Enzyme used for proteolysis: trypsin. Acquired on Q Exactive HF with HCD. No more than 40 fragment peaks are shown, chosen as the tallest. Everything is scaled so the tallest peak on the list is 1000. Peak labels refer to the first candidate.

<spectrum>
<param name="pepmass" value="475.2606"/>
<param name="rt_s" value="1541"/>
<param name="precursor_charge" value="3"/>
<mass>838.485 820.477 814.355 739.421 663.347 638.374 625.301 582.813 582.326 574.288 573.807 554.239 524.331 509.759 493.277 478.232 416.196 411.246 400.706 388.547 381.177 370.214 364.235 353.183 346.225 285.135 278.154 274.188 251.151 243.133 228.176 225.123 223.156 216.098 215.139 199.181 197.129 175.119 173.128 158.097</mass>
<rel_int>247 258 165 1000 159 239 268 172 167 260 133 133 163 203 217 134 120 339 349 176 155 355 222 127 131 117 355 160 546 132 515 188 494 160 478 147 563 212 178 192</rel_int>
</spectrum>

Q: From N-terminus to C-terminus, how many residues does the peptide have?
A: It has 12 residues.

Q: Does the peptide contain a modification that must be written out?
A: Negative.

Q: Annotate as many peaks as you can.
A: 175.119 is y1 +R; 274.188 is y2 +V; 411.246 is y3 +H; 524.331 is y4 +L; 638.374 is y5 +N; 739.421 is y6 +T; 370.214 is y6++; 838.485 is y7 +V; 243.133 is b2 +EL; 820.477 is y7-H2O; 582.813 is y10-NH3++; 225.123 is b2-H2O; 353.183 is b3-H2O; 215.139 is a2; 216.098 is int(NT); 223.156 is int(LH-CO); 251.151 is int(LH)

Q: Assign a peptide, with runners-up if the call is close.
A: ELQNTVTNLHVR, probability 99%